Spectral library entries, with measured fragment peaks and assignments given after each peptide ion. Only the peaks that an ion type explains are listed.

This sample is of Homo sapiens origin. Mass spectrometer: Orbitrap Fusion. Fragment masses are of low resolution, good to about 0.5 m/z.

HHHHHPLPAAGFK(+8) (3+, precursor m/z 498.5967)
137.1  98 "y1-H2O"
155.1  50 "y1"
247.1  36 "a2"
275.1  75 "b2"
359.2  32 "y3"
392.2  16 "b6++"
394.2  68 "b3-H2O"
395.2  24 "b3-H2O M+1"
412.2  28 "b3"
430.3  25 "y4"
448.8  36 "b7++"
549.3  41 "b4"
598.4  100 "y6"
599.4  37 "y6 M+1"
610.5  17 "y11++"
686.4  23 "b5"
711.4  21 "y7"
808.5  43 "y8"
809.5  17 "y8 M+1"
Match probability: 0.99

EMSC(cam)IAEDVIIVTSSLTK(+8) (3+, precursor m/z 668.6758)
185.1  70 "y3++"
233.1  17 "a2"
243.1  20 "b2-H2O"
256.1  28 "y2"
369.1  33 "y3"
456.3  25 "y4"
490.2  19 "b4-H2O"
543.3  39 "y5"
603.3  19 "b5-H2O"
621.3  21 "b5"
644.4  87 "y6"
645.3  24 "y6 M+1"
674.2  17 "b6-H2O"
743.5  100 "y7"
744.5  29 "y7 M+1"
856.5  93 "y8"
857.5  36 "y8 M+1"
936.3  29 "b8"
969.6  40 "y9"
1035.4  21 "b9"
1036.3  17 "b9 M+1"
Match probability: 0.99

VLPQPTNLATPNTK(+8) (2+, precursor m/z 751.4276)
137.1  73 "y1-H2O"
155.1  9 "y1"
185.2  29 "a2"
213.1  11 "b2"
370.2  7 "y3"
467.3  36 "y4"
468.4  7 "y4 M+1"
484.3  13 "y9++"
532.9  18 "y10++"
568.4  16 "y5"
587.9  9 "y11-H2O++"
639.3  12 "y6"
645.4  7 "y12++"
742.7  14 "parent-H2O++"
849.5  6 "y8-NH3"
866.5  8 "y8"
967.6  7 "y9"
1046.6  12 "y10-H2O"
1064.6  100 "y10"
1065.6  49 "y10 M+1"
1289.7  8 "y12"
Match probability: 0.99